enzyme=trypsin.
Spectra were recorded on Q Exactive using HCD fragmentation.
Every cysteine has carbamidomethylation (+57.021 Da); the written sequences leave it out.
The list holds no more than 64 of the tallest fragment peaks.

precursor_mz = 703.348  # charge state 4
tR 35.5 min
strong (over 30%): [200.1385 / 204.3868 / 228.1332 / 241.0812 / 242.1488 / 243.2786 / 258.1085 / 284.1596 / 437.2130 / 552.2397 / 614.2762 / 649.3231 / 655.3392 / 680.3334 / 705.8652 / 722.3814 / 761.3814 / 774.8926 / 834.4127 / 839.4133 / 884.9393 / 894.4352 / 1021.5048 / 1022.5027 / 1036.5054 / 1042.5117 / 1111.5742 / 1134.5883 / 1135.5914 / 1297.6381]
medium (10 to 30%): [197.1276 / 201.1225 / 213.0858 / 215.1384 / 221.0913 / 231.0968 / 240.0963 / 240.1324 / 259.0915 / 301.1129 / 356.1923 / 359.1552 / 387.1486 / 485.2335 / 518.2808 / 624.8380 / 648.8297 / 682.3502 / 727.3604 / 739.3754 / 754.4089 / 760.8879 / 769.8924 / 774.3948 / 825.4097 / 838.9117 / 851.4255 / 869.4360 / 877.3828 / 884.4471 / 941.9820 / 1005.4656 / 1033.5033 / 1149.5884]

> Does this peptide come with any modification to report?
Yes, specifically deamidation on N19.

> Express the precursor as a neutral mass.
It is 2809.363 Da, since (m/z − 1.00728) × 4 gives that value.

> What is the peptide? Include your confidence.
NLQEEISDLTEQLGEGGKN(deam)VHELEK
Match probability: 98%

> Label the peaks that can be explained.
200.1385 -> a2 | 228.1332 -> b2 | 301.1129 -> internal GEGG | 356.1923 -> b3 | 359.1552 -> internal TEQ | 387.1486 -> internal QEE | 485.2335 -> b4 | 518.2808 -> y4 | 614.2762 -> b5 | 649.3231 -> y12^2 | 655.3392 -> y5 | 705.8652 -> y13^2 | 727.3604 -> b6 | 754.4089 -> y6 | 760.8879 -> y14-H2O^2 | 761.3814 -> y14-NH3^2 | 769.8924 -> y14^2 | 825.4097 -> y15-H2O^2 | 834.4127 -> y15^2 | 851.4255 -> y7-H2O | 869.4360 -> y7 | 884.9393 -> y16^2 | 1033.5033 -> y19-H2O^2 | 1042.5117 -> b9 | 1111.5742 -> y10 | 1297.6381 -> y12

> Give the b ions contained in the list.
b2, b3, b4, b5, b6 and b9.

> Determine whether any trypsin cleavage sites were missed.
1: after K18.